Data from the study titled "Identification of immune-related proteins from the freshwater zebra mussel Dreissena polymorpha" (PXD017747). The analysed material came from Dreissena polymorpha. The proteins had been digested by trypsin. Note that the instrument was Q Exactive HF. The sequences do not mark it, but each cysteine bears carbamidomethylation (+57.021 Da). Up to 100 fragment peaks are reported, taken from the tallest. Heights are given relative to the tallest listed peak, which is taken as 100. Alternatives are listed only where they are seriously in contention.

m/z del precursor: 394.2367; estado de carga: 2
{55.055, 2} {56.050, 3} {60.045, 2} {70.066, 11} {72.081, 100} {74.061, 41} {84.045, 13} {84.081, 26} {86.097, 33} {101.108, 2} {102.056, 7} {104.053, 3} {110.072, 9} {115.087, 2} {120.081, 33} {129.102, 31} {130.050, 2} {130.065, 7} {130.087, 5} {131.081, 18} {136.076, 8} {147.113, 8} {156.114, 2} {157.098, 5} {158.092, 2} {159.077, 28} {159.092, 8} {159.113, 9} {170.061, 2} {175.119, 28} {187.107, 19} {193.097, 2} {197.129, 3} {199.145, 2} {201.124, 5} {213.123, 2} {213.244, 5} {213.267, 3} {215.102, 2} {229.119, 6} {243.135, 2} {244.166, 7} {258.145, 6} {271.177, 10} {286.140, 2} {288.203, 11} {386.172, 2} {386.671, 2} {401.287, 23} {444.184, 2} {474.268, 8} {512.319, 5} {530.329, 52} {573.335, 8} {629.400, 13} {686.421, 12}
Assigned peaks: 175.119 [y1 +R]; 288.203 [y2 +I]; 401.287 [y3 +I]; 530.329 [y4 +E]; 629.400 [y5 +V]; 686.421 [y6 +G]; 159.077 [b2 +TG]; 258.145 [b3 +V]; 158.092 [y1-NH3]; 271.177 [y2-NH3]; 512.319 [y4-H2O]; 74.061 [a1]; 131.081 [a2]; 129.102 [int GV-CO]; 157.098 [int GV]; 201.124 [int VE-CO]; 229.119 [int VE]; 243.135 [int EI]; 286.140 [int GVE]; 72.081 [immonium V]; 84.045 [immonium E-H2O]; 86.097 [immonium L/I]; 102.056 [immonium E]
Proposed sequence: TGVEIIR [0.99]
Modifications: none; Precursor error: -1.4 ppm; Share of listed intensity explained: 68%; Observed mass: 786.459 Da